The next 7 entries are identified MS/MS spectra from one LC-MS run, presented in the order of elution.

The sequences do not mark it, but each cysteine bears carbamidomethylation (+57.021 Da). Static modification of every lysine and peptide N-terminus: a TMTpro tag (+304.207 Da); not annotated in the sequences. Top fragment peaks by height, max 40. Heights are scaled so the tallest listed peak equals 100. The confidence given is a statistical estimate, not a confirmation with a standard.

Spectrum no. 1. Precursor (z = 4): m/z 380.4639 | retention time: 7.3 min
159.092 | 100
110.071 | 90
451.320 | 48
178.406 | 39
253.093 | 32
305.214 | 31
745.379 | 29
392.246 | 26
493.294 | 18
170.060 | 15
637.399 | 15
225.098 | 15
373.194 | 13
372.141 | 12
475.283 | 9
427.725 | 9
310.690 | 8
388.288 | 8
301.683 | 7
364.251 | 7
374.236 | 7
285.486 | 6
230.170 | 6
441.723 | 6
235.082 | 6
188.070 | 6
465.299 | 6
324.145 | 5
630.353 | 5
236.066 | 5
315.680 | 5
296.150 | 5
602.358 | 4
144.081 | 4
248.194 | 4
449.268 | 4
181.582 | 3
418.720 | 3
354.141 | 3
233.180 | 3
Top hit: STHDHWK
Estimated confidence: very high
Other candidates: none close
Precursor mass error: +1.9 ppm; From protein: Inorganic pyrophosphatase (PPA1, Q15181)
Fragment ions: 451.320 = y1, 637.399 = y2, 392.246 = b1, 493.294 = b2, 630.353 = b3, 315.680 = b3++, 745.379 = b4, 373.194 = b4++, 441.723 = b5++, 310.690 = y2-NH3++, 475.283 = b2-H2O, 364.251 = a1, 465.299 = a2, 602.358 = a3, 225.098 = int HD-CO, 253.093 = int HD, 296.150 = int HW-CO, 324.145 = int HW, 354.141 = int THD, 110.071 = Imm-H, 159.092 = Imm-W, 305.214 = whole tag

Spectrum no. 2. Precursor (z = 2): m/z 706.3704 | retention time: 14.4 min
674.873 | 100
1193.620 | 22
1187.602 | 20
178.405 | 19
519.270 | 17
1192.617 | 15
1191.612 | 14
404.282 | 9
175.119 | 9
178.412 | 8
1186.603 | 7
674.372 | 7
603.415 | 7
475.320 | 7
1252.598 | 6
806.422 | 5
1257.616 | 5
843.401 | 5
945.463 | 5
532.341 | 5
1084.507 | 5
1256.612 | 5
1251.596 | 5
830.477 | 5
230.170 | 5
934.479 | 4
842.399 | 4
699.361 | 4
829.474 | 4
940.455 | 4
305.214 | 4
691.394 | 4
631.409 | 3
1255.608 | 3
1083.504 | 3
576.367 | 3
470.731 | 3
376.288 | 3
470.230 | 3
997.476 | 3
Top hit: VQVM[Oxidation]DACLR
Estimated confidence: high
Other candidates: none close
Precursor mass error: -1.5 ppm; From protein: RING-box protein 2 (RNF7, Q9UBF6)
Fragment ions: 175.119 = y1, 519.270 = y4, 404.282 = b1, 532.341 = b2, 631.409 = b3, 829.474 = b5-CH4SO, 376.288 = a1, 603.415 = a3, 674.372 = parent-CH4SO++, 305.214 = whole tag

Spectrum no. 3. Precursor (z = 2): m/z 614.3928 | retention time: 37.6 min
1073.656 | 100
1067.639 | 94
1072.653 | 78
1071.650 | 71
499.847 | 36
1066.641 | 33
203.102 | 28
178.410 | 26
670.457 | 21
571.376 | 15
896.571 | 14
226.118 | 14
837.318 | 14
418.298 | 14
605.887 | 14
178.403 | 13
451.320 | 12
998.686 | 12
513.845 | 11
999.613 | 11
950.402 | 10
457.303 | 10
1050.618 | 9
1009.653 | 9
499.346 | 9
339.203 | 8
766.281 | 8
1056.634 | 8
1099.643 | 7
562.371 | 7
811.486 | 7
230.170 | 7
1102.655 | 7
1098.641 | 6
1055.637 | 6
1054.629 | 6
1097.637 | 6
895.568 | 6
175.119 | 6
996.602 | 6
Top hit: LLRPQLPS
Estimated confidence: high
Other candidates: none close
Precursor mass error: +3.2 ppm; From protein: Intermembrane lipid transfer protein VPS13C (VPS13C, Q709C8)
Fragment ions: 203.102 = y2, 418.298 = b1, 670.457 = b3-NH3, 895.568 = b5-NH3, 605.887 = parent-NH3++

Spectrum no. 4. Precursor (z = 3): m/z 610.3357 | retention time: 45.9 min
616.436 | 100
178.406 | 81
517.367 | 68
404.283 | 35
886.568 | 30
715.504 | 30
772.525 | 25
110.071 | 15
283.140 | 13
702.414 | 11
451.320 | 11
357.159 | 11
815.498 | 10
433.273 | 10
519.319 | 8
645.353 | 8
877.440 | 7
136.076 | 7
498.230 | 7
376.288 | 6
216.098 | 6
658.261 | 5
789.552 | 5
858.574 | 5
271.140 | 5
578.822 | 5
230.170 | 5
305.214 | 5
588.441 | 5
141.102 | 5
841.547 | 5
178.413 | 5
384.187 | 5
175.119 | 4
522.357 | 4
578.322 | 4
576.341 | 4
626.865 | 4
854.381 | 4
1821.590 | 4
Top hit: QPDMTHLTELALR
Estimated confidence: high
Other candidates: none close
Precursor mass error: +0.8 ppm; From protein: VPS35 endosomal protein-sorting factor-like (VPS35L, Q7Z3J2)
Fragment ions: 175.119 = y1, 702.414 = y6, 815.498 = y7, 433.273 = b1, 645.353 = b3, 877.440 = b5, 110.071 = Imm-H, 305.214 = whole tag

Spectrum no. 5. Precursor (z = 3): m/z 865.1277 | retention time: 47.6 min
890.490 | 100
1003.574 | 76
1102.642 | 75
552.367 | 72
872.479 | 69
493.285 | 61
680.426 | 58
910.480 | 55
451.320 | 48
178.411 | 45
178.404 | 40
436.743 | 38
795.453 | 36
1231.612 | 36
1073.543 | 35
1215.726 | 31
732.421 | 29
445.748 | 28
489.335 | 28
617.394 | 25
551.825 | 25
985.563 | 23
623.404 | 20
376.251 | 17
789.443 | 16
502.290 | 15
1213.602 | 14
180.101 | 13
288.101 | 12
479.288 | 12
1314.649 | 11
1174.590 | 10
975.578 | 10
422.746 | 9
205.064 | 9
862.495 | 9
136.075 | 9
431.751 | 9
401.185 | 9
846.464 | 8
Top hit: AIQDGTIVLM[Oxidation]GTYDDGATK
Estimated confidence: very high
Other candidates: none close
Precursor mass error: +0.4 ppm; From protein: Protein FAM3C (FAM3C, Q92520)
Fragment ions: 451.320 = y1, 552.367 = y2, 623.404 = y3, 680.426 = y4, 795.453 = y5, 910.480 = y6, 1073.543 = y7, 1174.590 = y8, 1231.612 = y9, 376.251 = b1, 489.335 = b2, 617.394 = b3, 732.421 = b4, 789.443 = b5, 890.490 = b6, 1003.574 = b7, 1102.642 = b8, 1215.726 = b9, 1213.602 = y9-H2O, 1314.649 = y10-CH4SO, 872.479 = b6-H2O, 985.563 = b7-H2O, 862.495 = a6, 975.578 = a7, 205.064 = int M[Oxidation]G, 136.075 = Imm-Y

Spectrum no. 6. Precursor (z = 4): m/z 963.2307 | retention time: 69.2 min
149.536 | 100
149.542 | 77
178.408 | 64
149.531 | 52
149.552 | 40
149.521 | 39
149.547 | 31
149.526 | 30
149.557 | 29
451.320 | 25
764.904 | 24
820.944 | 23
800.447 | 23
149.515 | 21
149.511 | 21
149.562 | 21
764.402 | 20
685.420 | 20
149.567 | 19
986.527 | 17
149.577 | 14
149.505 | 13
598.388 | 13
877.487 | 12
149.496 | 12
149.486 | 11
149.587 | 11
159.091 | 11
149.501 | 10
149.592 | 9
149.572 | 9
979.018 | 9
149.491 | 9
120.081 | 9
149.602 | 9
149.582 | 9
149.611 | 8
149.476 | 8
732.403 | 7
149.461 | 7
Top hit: KADM[Oxidation]VNEDLLSDGTSENESGFWDSFK
Estimated confidence: high
Other candidates: none close
Precursor mass error: +1.7 ppm; From protein: UDP-glucose:glycoprotein glucosyltransferase 1 (UGGT1, Q9NYU2)
Fragment ions: 451.320 = y1, 598.388 = y2, 685.420 = y3, 800.447 = y4, 986.527 = y5, 764.402 = b8++, 820.944 = b9++, 877.487 = b10++, 120.081 = Imm-F, 159.091 = Imm-W, 764.904 = b8++ M+1

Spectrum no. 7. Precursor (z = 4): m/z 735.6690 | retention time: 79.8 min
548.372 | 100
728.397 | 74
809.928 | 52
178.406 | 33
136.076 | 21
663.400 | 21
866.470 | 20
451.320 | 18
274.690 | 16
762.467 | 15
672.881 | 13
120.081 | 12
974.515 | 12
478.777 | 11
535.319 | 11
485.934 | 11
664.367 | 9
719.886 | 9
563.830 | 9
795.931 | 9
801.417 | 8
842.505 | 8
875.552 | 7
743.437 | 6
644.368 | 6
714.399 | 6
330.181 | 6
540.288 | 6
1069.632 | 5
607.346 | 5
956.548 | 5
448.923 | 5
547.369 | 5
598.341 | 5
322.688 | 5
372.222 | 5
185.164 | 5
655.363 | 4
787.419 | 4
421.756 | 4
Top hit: TTHVVNLGSNQYLFSVIVDPK
Estimated confidence: very high
Other candidates: none close
Precursor mass error: +1.9 ppm; From protein: NudC domain-containing protein 1 (NUDCD1, Q96RS6)
Fragment ions: 451.320 = y1, 548.372 = y2, 274.690 = y2++, 663.400 = y3, 762.467 = y4, 875.552 = y5, 644.368 = b3, 322.688 = b3++, 743.437 = b4, 372.222 = b4++, 842.505 = b5, 421.756 = b5++, 956.548 = b6, 478.777 = b6++, 1069.632 = b7, 535.319 = b7++, 563.830 = b8++, 607.346 = b9++, 664.367 = b10++, 728.397 = b11++, 809.928 = b12++, 866.470 = b13++, 598.341 = b9-H2O++, 655.363 = b10-H2O++, 719.886 = b11-NH3++, 801.417 = b12-NH3++, 974.515 = b15-H2O++, 120.081 = Imm-F, 136.076 = Imm-Y

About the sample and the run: The sample was obtained from Homo sapiens. Cells lysed in 8 M urea/EPPS, reduced (TCEP), alkylated (iodoacetamide), methanol-chloroform precipitated, trypsin digested, TMT labelled and fractionated; analysed on Orbitrap Fusion Lumos. The sample was digested using trypsin. The instrument was Orbitrap Fusion Lumos, and the fragmentation method was HCD.